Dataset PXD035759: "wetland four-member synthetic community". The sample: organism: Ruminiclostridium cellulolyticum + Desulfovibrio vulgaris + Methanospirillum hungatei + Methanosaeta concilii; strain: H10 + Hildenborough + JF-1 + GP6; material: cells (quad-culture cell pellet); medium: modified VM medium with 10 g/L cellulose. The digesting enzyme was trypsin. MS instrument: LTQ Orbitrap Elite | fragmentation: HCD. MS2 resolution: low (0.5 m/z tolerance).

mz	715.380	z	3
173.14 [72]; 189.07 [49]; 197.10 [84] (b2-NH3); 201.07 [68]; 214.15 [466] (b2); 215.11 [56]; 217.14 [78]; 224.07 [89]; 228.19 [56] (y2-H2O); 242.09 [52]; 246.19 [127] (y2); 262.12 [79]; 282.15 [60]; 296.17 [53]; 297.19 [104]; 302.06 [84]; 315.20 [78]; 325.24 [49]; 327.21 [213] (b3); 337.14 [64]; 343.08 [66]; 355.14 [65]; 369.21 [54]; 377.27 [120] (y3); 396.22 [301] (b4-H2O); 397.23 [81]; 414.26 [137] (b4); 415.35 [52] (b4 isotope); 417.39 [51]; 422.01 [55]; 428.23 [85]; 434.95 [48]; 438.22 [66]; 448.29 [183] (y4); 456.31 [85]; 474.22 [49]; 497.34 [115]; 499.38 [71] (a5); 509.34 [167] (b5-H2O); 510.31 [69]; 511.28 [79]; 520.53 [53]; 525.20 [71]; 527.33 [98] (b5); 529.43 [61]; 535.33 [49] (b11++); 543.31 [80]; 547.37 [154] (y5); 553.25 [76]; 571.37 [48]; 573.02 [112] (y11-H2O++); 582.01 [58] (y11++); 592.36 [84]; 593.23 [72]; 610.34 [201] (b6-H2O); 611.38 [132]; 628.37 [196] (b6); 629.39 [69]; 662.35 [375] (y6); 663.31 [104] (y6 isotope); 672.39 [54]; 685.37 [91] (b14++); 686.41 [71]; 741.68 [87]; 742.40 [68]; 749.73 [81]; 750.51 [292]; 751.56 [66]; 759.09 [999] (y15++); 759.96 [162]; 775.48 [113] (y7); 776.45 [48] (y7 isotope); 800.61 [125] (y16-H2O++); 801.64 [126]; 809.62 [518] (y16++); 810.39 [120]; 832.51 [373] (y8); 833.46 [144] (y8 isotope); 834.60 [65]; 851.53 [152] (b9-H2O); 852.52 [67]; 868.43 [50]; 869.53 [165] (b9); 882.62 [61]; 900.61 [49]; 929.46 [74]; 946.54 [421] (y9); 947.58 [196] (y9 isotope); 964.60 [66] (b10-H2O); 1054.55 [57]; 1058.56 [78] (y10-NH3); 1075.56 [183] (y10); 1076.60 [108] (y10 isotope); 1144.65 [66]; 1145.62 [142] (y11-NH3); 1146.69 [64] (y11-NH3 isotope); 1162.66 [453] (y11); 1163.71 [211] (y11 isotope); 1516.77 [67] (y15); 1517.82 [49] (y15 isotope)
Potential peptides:
* VNLSITPGSISENGIDVAMVK (prob. 0.99)
Calculated monoisotopic mass: 2143.1195 Da
Protein match: Na-Ca exchanger/integrin-beta4 (Ccel_2489, B8I652)
Location: 437-457
Organism: Ruminiclostridium cellulolyticum
Neutral mass: 2143.118 Da
Residues whose order the peaks leave open: V1-N2, P7-S9, V20-K21